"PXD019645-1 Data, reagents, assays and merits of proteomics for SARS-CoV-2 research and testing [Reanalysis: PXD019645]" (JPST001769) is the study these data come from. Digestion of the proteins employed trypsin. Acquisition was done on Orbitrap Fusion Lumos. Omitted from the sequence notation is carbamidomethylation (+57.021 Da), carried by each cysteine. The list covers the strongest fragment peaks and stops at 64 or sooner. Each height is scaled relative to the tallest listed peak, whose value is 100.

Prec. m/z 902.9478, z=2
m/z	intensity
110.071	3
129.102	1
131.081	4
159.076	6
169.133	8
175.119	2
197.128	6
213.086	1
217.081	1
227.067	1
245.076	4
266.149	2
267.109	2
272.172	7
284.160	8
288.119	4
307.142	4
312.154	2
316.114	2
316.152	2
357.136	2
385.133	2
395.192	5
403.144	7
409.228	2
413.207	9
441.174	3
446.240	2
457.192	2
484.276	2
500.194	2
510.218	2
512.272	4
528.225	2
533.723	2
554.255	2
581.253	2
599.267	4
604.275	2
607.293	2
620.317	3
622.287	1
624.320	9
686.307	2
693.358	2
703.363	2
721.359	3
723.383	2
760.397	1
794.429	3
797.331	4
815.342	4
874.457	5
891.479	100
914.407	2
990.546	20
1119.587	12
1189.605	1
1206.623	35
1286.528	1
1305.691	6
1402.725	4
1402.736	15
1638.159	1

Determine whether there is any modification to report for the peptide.
No.

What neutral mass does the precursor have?
Computed: 1803.881 Da. Method: (m/z − 1.00728) × 2.

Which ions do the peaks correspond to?
  110.071 H immonium
  131.081 a2
  159.076 b2
  169.133 internal-PV-CO
  175.119 y1
  197.128 internal-PV
  213.086 internal-DP
  217.081 internal-SE
  227.067 internal-ED-H2O
  245.076 internal-ED
  266.149 internal-PVS-H2O
  272.172 y2
  284.160 internal-PVS
  288.119 b3
  312.154 internal-DPV
  316.114 internal-AED
  316.152 internal-VSE
  385.133 b4-H2O
  403.144 b4
  409.228 y3
  446.240 y8 2+
  500.194 b5
  512.272 internal-PVSEV
  581.253 b6-H2O
  599.267 b6
  607.293 y5-NH3
  620.317 internal-PAVSQH
  624.320 y5
  693.358 y13-NH3 2+
  723.383 y6
  794.429 y7
  797.331 b8-H2O
  815.342 b8
  874.457 y8-NH3
  891.479 y8
  914.407 b9
  990.546 y9
  1119.587 y10
  1189.605 y11-NH3
  1206.623 y11
  1305.691 y12
  1402.736 y13

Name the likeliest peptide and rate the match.
SAEDPVSEVPAVSQHPR (99%)

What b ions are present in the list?
b2, b3, b4, b5, b6, b8 and b9.

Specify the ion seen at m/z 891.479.
The ion at m/z 891.479 is y8, corresponding to the last 8 residues (PAVSQHPR), charge 1+.

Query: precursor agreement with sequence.
Against the calculated m/z of 902.9448, the error is +3.3 ppm.

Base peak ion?
m/z 891.479 is due to y8, that is, the last 8 residues (PAVSQHPR), charge 1+.